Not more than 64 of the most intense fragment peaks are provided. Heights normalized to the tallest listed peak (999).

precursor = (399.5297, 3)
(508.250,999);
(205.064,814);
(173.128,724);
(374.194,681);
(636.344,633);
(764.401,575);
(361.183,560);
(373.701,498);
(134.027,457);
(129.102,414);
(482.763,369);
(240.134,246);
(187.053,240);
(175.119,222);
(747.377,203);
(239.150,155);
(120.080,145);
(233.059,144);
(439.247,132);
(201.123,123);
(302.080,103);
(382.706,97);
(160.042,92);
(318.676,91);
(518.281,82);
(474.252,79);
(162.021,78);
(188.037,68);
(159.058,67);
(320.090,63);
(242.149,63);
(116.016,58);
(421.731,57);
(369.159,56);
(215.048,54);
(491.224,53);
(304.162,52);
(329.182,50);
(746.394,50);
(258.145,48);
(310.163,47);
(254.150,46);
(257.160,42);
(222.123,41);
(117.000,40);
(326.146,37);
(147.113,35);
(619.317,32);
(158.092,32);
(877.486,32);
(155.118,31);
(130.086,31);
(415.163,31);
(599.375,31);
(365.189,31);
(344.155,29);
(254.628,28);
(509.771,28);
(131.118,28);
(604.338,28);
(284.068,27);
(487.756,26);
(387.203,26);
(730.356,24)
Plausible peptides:
1. C[Carboxymethyl]ASLQKFGER, probability 50%
2. C[Carboxymethyl]ASIQKFGER, probability 50%
I/L variants: identical fragment masses.
Annotated peaks, taking the likeliest candidate: imm F 120.080, a(1) 134.027, y(1)-NH3 158.092, int SL-CO 173.128, y(1) 175.119, int SL 201.123, a(2) 205.064, b(2)-H2O 215.048, b(2) 233.059, int LQ 242.149, y(4)(2+) 254.628, int QK 257.160, b(3)-H2O 302.080, y(2) 304.162, y(5)-NH3(2+) 310.163, y(5)(2+) 318.676, b(3) 320.090, int SLQ 329.182, y(3)-NH3 344.155, y(3) 361.183, y(6)-H2O(2+) 373.701, y(6)-NH3(2+) 374.194, y(6)(2+) 382.706, b(4)-H2O 415.163, y(7)(2+) 439.247, y(8)-NH3(2+) 474.252, y(8)(2+) 482.763, y(4)-NH3 491.224, y(4) 508.250, y(9)-NH3(2+) 509.771, y(9)(2+) 518.281, y(5)-NH3 619.317, y(5) 636.344, y(6)-H2O 746.394, y(6)-NH3 747.377, y(6) 764.401, y(7) 877.486

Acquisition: Species of origin: Homo sapiens. Protease: trypsin. Recorded on Orbitrap Fusion.